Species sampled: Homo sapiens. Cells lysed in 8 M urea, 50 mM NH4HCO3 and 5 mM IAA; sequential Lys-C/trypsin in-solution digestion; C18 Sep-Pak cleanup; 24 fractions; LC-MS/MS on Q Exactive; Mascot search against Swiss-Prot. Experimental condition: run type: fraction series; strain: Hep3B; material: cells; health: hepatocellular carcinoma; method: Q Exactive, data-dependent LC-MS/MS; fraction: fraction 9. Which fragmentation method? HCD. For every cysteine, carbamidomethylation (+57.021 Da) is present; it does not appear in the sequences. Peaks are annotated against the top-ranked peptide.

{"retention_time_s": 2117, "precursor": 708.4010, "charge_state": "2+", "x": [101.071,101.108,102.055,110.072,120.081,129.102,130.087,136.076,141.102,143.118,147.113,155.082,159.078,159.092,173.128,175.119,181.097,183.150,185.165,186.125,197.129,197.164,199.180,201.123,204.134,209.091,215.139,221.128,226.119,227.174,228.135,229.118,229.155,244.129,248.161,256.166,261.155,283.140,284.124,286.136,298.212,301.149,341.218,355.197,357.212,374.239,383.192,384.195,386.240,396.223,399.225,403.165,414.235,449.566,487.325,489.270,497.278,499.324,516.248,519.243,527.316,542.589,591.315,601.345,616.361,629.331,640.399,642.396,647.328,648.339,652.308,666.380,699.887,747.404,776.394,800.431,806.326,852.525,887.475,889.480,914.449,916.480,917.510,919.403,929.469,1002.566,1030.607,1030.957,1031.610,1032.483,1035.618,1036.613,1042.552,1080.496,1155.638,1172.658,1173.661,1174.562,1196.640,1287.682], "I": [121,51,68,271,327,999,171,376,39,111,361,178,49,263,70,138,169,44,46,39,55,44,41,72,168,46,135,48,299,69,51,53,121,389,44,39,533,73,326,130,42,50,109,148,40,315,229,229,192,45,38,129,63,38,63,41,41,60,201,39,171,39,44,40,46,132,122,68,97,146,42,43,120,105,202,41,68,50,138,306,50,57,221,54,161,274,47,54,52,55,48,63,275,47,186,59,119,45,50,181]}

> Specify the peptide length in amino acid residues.
Residue count: 12.

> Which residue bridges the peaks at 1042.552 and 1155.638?
Observed difference: 113.086. Matching residue: leucine or isoleucine (L/I). Residue mass: 113.084.

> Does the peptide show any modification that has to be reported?
Negative.

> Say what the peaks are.
129.102 (y1-H2O) | 261.155 (y2) | 244.129 (b2) | 147.113 (y1) | 284.124 (b3-NH3) | 374.239 (y3) | 889.480 (y7) | 226.119 (b2-H2O) | 1042.552 (b9) | 1002.566 (y8) | 776.394 (y6) | 516.248 (int(ILCE)) | 386.240 (a4) | 1155.638 (b10) | 1287.682 (y11) | 130.087 (y1-NH3) | 527.316 (b5) | 929.469 (b8) | 403.165 (int(LCE)) | 640.399 (b6) | 699.887 (precursor-NH3++) | 341.218 (int(LIN)) | 283.140 (b3-H2O) | 102.055 (immonium E) | 414.235 (b4) | 487.325 (y4) | 499.324 (a5) | 1172.658 (y10) | 101.108 (a1) | 301.149 (b3) | 616.361 (y5) | 396.223 (b4-H2O) | 800.431 (b7) | 357.212 (y3-NH3) | 399.225 (int(DGII))

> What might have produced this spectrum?
1) KDGIILCELINK (confidence 0.99)

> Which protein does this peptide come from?
Calponin-3 (CNN3, Q15417), residues 53 to 64.